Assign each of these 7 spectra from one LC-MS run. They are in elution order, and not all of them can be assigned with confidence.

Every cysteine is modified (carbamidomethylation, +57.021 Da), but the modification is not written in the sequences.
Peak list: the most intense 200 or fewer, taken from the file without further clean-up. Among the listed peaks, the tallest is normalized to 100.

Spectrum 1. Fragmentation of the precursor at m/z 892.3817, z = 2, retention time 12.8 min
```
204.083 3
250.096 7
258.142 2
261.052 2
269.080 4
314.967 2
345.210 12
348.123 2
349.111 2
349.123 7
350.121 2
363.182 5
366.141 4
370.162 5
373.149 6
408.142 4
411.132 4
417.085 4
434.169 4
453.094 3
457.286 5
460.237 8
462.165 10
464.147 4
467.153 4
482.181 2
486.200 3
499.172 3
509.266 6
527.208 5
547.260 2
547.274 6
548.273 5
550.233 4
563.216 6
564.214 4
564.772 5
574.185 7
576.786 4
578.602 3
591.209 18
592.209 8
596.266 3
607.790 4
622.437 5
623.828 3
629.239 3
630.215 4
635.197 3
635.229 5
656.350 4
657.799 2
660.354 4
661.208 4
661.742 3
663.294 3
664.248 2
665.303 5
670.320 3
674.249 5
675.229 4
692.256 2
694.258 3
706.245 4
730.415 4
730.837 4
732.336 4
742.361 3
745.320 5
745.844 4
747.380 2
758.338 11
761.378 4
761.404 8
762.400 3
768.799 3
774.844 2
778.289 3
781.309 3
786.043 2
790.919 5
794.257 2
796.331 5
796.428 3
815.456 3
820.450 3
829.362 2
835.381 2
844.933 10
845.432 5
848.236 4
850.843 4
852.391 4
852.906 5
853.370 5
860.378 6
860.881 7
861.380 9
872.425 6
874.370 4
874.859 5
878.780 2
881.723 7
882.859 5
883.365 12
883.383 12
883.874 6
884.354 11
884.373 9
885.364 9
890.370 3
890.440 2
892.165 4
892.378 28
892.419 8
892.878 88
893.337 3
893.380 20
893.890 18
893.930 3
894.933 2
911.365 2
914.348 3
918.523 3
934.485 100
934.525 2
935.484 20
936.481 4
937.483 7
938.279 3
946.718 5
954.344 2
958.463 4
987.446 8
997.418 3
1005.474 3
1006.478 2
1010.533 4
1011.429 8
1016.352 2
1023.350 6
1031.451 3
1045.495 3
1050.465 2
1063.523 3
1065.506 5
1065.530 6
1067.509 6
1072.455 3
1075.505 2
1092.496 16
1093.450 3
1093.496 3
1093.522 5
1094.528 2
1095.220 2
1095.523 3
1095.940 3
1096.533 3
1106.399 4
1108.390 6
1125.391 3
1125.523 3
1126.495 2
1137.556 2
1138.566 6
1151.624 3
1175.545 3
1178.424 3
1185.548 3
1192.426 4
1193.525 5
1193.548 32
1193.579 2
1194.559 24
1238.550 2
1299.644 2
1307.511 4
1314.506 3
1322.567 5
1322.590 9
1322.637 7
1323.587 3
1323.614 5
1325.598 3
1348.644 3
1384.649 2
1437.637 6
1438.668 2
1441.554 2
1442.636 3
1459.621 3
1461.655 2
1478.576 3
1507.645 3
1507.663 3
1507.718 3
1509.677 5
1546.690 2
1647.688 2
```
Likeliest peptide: M[+15.9949]EANETSDETISDPTK
Confidence: 0.99
Ion assignments:
ion	m/z
y3	345.21
b3	348.12
a4	434.17
y4	460.24
b4	462.17
b5-CH4SO	527.21
y5	547.27
b5-NH3	574.19
b5	591.21
b5 M+1	592.21
y6	660.35
b6-H2O	674.25
b6-NH3	675.23
b6	692.26
y14-H2O++	745.32
y7	761.40
parent-CH4SO++	860.38
parent-CH4SO++ M+1	860.88
parent-CH4SO++ M+2	861.38
y8-H2O	872.43
parent-H2O++	883.38
y8	890.44
parent++	892.38
y9-H2O	987.45
y9	1005.47
y9 M+1	1006.48
b9	1023.35
y10	1092.50
y10 M+1	1093.50
b10-H2O	1106.40
y11-H2O	1175.55
y11	1193.55
y11 M+1	1194.56
b12-NH3	1307.51
y12	1322.59
y12 M+1	1323.59
y14	1507.66

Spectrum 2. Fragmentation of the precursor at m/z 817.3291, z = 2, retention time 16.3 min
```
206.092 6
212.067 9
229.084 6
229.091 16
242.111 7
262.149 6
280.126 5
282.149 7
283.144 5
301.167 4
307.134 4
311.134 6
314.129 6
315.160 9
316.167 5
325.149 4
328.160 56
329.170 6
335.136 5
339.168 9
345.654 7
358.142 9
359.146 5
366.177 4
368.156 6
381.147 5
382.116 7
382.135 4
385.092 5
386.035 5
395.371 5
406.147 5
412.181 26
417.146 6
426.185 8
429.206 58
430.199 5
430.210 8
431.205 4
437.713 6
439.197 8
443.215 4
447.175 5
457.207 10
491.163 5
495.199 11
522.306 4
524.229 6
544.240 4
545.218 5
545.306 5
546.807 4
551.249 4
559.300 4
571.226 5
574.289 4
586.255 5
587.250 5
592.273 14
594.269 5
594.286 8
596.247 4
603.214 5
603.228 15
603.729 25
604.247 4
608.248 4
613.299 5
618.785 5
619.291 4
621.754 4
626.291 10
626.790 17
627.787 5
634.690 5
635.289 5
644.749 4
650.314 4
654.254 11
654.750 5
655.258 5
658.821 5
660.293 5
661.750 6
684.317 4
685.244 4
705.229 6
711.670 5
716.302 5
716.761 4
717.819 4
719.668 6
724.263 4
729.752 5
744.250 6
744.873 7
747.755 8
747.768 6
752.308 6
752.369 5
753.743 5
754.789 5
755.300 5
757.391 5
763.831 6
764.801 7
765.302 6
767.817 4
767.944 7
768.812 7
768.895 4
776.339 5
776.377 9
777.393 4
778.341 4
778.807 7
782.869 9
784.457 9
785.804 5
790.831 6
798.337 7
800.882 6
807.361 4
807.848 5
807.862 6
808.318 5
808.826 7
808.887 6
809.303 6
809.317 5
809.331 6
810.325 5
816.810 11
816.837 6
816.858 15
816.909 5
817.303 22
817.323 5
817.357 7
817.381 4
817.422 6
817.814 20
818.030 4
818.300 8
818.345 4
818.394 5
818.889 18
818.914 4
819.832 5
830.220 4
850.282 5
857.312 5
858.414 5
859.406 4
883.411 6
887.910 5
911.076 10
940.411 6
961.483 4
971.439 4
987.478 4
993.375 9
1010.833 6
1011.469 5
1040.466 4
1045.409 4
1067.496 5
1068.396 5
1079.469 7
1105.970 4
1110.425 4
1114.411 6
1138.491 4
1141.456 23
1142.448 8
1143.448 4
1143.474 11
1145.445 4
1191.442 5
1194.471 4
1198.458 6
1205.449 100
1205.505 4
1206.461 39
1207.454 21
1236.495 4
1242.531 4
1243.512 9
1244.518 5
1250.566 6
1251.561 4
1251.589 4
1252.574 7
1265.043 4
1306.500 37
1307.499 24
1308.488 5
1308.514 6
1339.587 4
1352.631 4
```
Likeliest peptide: NNVTPDMM[+15.9949]EEM[+15.9949]YK
Confidence: 0.75
Also possible: NNVTPDM[+15.9949]MEEM[+15.9949]YK 0.25
The peaks do not settle the modification site.
Ion assignments (first sequence):
ion	m/z
b2-NH3	212.07
b2	229.09
b3-NH3	311.13
b3	328.16
b4-NH3	412.18
b4	429.21
b4 M+1	430.21
y3-H2O	439.20
y3	457.21
internal-PDMM[+15.9949]	491.16
y9-CH4SO++	571.23
y4	586.26
y9++	603.23
y10-H2O++	644.75
b7-NH3	755.30
y6-CH4SO	798.34
parent-H2O++	808.32
parent-NH3++	808.83
y7	993.38
y9-CH4SO	1141.46
y9	1205.45
y9 M+1	1206.46
y9 M+2	1207.45
y10	1306.50
y10 M+1	1307.50
y10 M+2	1308.51

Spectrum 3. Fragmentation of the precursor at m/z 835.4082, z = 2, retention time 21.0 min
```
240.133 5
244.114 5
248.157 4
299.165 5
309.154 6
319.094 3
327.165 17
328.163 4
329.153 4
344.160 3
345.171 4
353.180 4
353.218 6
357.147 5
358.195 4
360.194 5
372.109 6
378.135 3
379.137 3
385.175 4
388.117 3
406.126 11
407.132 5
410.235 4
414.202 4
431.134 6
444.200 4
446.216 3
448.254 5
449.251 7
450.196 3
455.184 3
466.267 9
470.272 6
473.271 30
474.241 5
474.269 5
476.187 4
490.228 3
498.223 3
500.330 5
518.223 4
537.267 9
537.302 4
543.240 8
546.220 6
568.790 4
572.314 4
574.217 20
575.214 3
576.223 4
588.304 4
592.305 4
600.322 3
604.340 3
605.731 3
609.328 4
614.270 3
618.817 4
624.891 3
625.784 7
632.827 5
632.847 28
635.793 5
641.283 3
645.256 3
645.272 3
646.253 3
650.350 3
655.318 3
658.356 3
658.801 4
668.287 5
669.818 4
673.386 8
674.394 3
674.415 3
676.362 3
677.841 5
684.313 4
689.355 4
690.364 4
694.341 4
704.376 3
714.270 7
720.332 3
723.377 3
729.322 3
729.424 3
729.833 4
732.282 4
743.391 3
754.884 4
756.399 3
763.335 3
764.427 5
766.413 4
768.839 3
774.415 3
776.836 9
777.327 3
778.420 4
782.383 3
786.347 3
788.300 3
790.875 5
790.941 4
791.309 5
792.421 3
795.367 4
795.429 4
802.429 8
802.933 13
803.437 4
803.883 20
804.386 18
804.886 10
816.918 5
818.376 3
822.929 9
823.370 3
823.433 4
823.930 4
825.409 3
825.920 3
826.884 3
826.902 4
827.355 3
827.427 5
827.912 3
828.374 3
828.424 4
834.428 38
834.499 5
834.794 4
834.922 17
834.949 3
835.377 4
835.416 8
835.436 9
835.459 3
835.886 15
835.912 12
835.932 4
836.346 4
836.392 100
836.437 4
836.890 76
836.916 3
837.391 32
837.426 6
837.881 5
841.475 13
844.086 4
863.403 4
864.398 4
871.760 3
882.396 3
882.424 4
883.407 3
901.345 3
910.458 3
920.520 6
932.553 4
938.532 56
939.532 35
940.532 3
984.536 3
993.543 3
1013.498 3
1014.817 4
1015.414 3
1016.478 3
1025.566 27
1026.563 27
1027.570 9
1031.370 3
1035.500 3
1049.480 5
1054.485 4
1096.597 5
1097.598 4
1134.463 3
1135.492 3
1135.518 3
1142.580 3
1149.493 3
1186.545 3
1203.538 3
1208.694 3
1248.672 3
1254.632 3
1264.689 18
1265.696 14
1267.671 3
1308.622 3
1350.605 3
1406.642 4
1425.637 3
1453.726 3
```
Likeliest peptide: [+42.0106]-M[+15.9949]ESPAASPPASLPQTK
Confidence: 0.99
Ion assignments:
ion	m/z
internal-PAA	240.13
y2	248.16
internal-PQT-H2O	309.15
b2	319.09
internal-PQT	327.17
internal-ASPP	353.18
a3	378.14
b3-H2O	388.12
b3	406.13
b3 M+1	407.13
internal-PPASL	466.27
y4	473.27
a5	546.22
b5	574.22
y13++	632.85
b6	645.26
b7-CH4SO	668.29
y6	673.39
y6 M+1	674.39
y14++	676.36
b7-H2O	714.27
b7	732.28
parent-NH3++	826.90
y8	841.48
y9-H2O	920.52
y9	938.53
y9 M+1	939.53
y9 M+2	940.53
y10	1025.57
y10 M+1	1026.56
y10 M+2	1027.57
y11	1096.60
y11 M+1	1097.60
y13	1264.69
y13 M+1	1265.70

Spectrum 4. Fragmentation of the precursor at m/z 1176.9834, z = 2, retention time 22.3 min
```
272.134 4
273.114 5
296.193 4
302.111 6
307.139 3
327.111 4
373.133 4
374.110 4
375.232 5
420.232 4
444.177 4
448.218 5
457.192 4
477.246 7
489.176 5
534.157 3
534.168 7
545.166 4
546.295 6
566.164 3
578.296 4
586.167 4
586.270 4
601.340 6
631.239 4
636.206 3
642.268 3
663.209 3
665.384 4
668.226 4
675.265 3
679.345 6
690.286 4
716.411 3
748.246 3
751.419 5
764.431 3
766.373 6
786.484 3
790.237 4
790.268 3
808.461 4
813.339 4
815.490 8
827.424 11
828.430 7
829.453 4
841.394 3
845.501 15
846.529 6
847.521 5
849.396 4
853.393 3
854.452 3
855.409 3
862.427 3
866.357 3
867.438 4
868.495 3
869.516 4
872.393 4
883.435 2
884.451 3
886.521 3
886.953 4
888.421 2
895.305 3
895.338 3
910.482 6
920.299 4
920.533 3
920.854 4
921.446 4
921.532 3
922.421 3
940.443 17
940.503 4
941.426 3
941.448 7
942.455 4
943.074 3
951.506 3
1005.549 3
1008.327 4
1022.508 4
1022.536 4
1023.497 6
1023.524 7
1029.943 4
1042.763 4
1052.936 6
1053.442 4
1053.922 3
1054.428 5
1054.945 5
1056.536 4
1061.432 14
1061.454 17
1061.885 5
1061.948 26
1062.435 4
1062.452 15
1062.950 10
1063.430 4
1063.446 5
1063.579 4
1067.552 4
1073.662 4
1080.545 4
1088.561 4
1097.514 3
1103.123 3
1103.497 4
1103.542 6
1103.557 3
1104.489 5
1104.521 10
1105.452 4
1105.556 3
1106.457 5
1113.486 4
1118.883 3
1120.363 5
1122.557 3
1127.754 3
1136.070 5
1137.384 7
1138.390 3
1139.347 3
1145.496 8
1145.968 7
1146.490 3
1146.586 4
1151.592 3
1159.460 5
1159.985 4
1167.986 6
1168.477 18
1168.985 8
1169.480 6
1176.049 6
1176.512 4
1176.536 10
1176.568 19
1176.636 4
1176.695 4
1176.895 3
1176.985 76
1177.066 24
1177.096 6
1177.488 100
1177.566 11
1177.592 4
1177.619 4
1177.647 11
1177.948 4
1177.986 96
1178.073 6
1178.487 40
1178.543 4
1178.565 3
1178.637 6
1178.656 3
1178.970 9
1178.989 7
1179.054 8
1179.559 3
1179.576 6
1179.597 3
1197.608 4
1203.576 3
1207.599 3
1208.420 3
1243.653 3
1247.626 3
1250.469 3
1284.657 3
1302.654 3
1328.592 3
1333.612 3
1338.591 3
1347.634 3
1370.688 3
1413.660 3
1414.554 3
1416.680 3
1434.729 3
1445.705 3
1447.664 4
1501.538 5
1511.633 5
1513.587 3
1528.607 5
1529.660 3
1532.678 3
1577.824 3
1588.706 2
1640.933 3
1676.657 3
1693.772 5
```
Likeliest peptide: SGSPCM[+15.9949]EENELYSSSTTGLCK
Confidence: 0.99
Ion assignments:
ion	m/z
y2	307.14
y3	420.23
y4	477.25
b5	489.18
y5	578.30
b6	636.21
y6	679.35
y7	766.37
y8	853.39
y9-H2O	922.42
y9	940.44
y9 M+1	941.45
y9 M+2	942.46
b9	1008.33
y18-NH3++	1052.94
y18-NH3++ M+1	1053.44
y18++	1061.43
y10	1103.50
b10-NH3	1120.36
b10	1137.38
b10 M+1	1138.39
parent-H2O++	1167.99
parent-NH3++	1168.48
parent-NH3++ M+1	1168.99
parent-NH3++ M+2	1169.48
parent++	1176.99
parent++ M+1	1177.49
b11	1250.47
y12-NH3	1328.59
y14	1588.71

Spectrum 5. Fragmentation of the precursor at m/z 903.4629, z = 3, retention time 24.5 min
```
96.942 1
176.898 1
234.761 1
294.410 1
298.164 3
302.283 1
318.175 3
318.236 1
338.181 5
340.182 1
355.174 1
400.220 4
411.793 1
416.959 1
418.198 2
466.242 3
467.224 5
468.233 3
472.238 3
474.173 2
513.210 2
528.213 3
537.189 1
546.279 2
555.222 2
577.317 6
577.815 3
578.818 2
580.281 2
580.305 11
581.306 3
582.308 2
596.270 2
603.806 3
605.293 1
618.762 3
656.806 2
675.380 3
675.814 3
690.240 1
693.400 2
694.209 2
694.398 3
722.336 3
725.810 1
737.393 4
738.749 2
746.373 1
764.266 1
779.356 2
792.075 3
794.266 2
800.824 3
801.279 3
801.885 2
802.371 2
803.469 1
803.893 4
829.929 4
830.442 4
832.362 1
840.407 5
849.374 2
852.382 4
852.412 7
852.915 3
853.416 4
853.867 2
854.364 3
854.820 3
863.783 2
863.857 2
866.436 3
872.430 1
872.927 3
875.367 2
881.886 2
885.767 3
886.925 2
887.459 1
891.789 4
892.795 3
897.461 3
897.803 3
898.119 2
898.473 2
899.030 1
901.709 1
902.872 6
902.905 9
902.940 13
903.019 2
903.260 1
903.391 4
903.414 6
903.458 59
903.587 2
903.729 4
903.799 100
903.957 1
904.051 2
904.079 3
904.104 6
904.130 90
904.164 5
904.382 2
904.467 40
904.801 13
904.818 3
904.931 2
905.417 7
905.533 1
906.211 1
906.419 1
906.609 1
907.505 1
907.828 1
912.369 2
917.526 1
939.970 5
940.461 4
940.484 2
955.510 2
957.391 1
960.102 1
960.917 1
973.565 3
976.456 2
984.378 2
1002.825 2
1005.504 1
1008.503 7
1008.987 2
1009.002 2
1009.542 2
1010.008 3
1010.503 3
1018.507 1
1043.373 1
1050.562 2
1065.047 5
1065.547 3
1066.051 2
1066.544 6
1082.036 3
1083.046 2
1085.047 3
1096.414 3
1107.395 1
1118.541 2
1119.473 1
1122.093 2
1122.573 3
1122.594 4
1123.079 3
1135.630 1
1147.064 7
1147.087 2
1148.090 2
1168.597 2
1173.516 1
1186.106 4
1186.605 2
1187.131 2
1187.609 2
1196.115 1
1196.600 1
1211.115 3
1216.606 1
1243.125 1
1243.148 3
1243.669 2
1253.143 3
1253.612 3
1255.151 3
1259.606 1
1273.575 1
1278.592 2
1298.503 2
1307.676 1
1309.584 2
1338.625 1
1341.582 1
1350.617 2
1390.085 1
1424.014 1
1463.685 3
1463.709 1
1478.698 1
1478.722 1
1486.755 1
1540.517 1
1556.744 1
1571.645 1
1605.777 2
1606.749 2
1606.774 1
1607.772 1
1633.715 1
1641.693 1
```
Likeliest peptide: SHIEIIHGYATFADGPRPTVEVNGK
Confidence: 0.90
Ion assignments:
ion	m/z
y3	318.18
b3	338.18
y4-NH3	400.22
b4	467.22
y5	546.28
y11++	577.32
y11++ M+1	577.82
b5	580.31
b5 M+1	581.31
b5 M+2	582.31
b6-H2O	675.38
b6	693.40
y16++	829.93
b7	830.44
b8	887.46
parent-H2O+++	897.46
parent-H2O+++ M+1	897.80
parent+++	903.46
parent+++ M+1	903.80
y18++	939.97
y19++	1008.50
y19++ M+1	1009.00
y20++	1065.05
y20++ M+1	1065.55
y20++ M+2	1066.05
b20++	1082.04
y11-H2O	1135.63
y22++	1186.11
y22++ M+1	1186.61
b22++	1196.12
b23++	1253.14
y14	1486.76

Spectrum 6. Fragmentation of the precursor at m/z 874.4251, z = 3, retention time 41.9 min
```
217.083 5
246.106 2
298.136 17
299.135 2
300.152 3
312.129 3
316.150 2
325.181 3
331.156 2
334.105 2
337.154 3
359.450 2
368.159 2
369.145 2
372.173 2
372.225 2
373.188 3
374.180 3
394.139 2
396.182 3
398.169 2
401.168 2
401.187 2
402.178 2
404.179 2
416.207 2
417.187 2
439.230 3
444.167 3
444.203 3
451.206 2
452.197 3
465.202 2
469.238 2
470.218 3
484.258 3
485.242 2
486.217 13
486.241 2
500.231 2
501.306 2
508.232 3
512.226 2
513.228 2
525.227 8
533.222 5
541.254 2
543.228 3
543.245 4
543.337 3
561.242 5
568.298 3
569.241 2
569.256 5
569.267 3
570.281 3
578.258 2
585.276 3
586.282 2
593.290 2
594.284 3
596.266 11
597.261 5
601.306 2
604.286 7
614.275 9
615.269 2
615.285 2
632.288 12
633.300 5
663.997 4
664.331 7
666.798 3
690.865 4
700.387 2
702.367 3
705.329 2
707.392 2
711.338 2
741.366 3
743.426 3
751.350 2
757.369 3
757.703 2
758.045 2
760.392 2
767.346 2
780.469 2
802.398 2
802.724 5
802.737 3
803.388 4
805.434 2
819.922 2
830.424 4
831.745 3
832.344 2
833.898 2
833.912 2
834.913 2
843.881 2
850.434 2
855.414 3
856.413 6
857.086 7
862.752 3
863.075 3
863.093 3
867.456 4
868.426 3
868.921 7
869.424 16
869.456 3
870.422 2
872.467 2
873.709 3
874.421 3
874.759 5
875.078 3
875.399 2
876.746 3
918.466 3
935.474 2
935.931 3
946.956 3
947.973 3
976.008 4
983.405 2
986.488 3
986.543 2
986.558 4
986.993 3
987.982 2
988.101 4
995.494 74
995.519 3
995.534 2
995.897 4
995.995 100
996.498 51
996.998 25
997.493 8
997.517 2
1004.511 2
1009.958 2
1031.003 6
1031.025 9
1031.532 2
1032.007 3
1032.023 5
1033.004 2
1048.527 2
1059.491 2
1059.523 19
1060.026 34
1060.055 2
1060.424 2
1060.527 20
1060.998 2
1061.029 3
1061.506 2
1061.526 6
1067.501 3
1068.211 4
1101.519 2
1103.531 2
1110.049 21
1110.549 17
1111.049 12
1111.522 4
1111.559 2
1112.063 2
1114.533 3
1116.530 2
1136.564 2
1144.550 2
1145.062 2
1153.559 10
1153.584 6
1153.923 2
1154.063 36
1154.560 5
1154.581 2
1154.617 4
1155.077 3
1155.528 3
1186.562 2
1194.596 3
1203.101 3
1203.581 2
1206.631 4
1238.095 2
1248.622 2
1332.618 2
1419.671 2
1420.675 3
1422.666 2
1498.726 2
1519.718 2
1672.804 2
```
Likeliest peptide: ESVSTGAPGVAFVSFAHMESVLNER
Confidence: 0.90
Ion assignments:
ion	m/z
b2	217.08
b3-H2O	298.14
b3	316.15
b5-H2O	486.22
b6-H2O	543.25
b6	561.24
y10++	593.29
b7-H2O	614.28
b7	632.29
b8-H2O	711.34
y13-NH3++	751.35
y23+++	802.40
y23+++ M+1	802.74
parent-H2O+++	868.43
y15++	868.92
parent+++	874.42
parent+++ M+1	874.76
y16++	918.47
y17++	946.96
y18-H2O++	986.49
y18-H2O++ M+1	986.99
y18++	995.49
y19++	1031.03
y19++ M+1	1031.53
y20++	1059.52
y20++ M+1	1060.03
y20++ M+2	1060.53
y20++ M+3	1061.03
y21-NH3++	1101.52
b12	1103.53
y21++	1110.05
y21++ M+1	1110.55
y21++ M+2	1111.05
y21++ M+3	1111.56
y9	1114.53
y22-H2O++	1144.55
y22-H2O++ M+1	1145.06
y22++	1153.56
y23-NH3++	1194.60
y23++	1203.10
y24-NH3++	1238.10
y11	1332.62
y12	1419.67
y12 M+1	1420.68

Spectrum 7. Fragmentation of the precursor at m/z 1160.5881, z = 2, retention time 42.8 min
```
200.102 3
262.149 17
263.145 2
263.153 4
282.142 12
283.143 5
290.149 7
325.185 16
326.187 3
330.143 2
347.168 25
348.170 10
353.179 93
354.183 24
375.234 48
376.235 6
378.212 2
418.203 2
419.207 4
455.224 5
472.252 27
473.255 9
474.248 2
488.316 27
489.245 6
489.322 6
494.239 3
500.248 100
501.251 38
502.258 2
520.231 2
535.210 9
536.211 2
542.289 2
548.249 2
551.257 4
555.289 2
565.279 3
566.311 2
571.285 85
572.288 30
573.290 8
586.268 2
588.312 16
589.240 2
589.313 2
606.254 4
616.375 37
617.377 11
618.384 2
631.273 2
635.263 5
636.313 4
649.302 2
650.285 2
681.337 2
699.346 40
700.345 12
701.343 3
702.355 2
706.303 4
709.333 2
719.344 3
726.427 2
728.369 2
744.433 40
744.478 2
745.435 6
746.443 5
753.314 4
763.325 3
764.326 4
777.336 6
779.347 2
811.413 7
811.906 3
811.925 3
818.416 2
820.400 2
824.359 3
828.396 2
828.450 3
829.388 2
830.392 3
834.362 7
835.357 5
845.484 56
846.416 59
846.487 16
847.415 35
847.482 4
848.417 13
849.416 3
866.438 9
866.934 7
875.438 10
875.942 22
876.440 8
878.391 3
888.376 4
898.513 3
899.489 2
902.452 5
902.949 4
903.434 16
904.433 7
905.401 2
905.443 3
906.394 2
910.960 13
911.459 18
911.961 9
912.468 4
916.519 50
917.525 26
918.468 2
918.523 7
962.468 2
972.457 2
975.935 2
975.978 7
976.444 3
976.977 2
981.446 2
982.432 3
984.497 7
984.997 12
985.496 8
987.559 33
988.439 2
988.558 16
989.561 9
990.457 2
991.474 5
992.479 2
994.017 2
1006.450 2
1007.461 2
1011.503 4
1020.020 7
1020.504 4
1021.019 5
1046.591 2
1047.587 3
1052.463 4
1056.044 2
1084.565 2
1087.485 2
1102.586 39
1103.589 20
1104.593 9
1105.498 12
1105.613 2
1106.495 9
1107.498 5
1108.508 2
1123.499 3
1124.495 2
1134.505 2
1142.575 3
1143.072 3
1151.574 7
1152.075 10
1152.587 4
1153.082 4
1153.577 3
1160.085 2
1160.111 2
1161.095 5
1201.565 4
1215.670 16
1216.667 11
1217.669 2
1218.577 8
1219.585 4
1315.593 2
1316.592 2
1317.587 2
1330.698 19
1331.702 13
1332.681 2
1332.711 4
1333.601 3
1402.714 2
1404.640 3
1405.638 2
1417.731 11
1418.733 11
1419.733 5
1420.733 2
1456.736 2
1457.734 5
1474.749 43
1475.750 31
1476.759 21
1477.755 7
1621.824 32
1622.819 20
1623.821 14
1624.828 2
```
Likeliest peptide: AQFPTPGFGSLDVWAITVEER
Confidence: 0.65
Also possible: AQFPTPFGGSLDVWAITVEER 0.05
Two adjacent residues could be the other way round.
Ion assignments (first sequence):
ion	m/z
b2	200.10
b3-NH3	330.14
b3	347.17
b3 M+1	348.17
internal-PTPG	353.18
internal-PTPG M+1	354.18
internal-WAIT	472.25
internal-WAIT M+1	473.26
internal-PTPGF	500.25
internal-PTPGF M+1	501.25
internal-PTPGF M+2	502.26
b7-H2O	681.34
b7	699.35
b7 M+1	700.35
b7 M+2	701.34
y14++	811.41
a8	818.42
b8-H2O	828.40
b8-NH3	829.39
b8	846.42
b8 M+1	847.42
b8 M+2	848.42
b8 M+3	849.42
a9	875.44
a9 M+1	876.44
b9	903.43
b9 M+1	904.43
b9 M+2	905.44
a10	962.47
b10-H2O	972.46
b10	990.46
y9	1102.59
y9 M+1	1103.59
y9 M+2	1104.59
parent-H2O++	1151.57
parent-H2O++ M+1	1152.08
parent-H2O++ M+2	1152.59
parent-H2O++ M+3	1153.08
b12	1218.58
b12 M+1	1219.59
y11	1330.70
y11 M+1	1331.70
y11 M+2	1332.71
y12	1417.73
y12 M+1	1418.73
y12 M+2	1419.73
y12 M+3	1420.73
y13-H2O	1456.74
y13-NH3	1457.73
y13	1474.75
y13 M+1	1475.75
y13 M+2	1476.76
y13 M+3	1477.76
y14	1621.82
y14 M+1	1622.82
y14 M+2	1623.82
y14 M+3	1624.83

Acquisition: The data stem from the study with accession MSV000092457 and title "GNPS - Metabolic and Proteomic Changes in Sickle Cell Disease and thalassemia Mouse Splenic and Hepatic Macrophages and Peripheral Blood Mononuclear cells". The origin of the sample is Mus musculus. Recorded for this sample: material: spleen macrophages; health: beta-thalassemia; genotype: Hbbth3/+ (heterozygous beta1/beta2 globin deletion). Protease: trypsin. Instrument: timsTOF Pro 2.